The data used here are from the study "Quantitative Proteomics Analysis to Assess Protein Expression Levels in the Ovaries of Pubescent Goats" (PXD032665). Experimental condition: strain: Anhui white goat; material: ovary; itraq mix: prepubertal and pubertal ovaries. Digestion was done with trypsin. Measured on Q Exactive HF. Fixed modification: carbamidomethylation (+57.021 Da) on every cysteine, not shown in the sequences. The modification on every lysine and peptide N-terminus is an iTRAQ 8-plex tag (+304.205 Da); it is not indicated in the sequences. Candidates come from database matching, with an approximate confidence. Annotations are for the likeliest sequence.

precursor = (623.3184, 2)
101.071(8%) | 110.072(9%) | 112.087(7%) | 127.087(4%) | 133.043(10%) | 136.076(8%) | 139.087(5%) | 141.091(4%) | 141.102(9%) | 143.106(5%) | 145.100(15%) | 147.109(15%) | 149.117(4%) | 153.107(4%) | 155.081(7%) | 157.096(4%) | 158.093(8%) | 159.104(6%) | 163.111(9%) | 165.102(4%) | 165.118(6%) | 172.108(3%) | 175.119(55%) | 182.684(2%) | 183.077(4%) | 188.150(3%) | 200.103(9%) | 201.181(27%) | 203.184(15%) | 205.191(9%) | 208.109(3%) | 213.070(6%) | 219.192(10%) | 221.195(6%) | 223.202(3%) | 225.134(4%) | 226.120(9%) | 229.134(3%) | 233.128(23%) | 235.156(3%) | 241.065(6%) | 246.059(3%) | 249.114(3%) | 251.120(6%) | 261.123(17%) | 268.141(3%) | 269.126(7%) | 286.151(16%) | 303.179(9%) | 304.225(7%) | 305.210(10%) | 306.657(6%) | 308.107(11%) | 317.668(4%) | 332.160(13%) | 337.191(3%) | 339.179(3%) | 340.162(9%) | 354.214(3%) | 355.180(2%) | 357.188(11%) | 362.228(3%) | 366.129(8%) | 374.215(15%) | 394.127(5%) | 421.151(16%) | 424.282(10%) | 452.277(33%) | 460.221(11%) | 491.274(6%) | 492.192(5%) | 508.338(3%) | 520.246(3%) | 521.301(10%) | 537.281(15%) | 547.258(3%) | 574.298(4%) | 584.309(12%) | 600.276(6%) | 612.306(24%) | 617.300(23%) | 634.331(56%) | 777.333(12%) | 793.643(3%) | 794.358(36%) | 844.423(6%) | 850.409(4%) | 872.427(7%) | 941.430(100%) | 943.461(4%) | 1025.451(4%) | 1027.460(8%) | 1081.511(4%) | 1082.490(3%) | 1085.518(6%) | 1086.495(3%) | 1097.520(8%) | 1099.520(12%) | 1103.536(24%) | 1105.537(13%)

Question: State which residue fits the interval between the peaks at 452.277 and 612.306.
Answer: The peaks are 160.029 apart, matching cysteine (C) with carbamidomethylation with residue mass 160.031.

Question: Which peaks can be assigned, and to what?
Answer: imm(Q) 101.071, imm(R-17) 112.087, imm(C(cam)) 133.043, imm(Y) 136.076, y1-17 158.093, y1 175.119, y2-17 286.151, y2 303.179, tag ion 305.210, y5^2 317.668, int PYA 332.160, y3-17 357.188, y3 374.215, int CPY 421.151, a1 424.282, b1 452.277, int PYAQ 460.221, int CPYA 492.192, y4-17 520.246, y4 537.281, a2 584.309, b2 612.306, y5-17 617.300, y5 634.331, y6-17 777.333, y6 794.358, b4 872.427, b5 943.461

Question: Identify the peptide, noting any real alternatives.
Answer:
1. FCPYAQR (firm, 99%)

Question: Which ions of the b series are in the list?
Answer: b1, b2, b4 and b5.

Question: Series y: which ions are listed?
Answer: y1, y2, y3, y4, y5 and y6.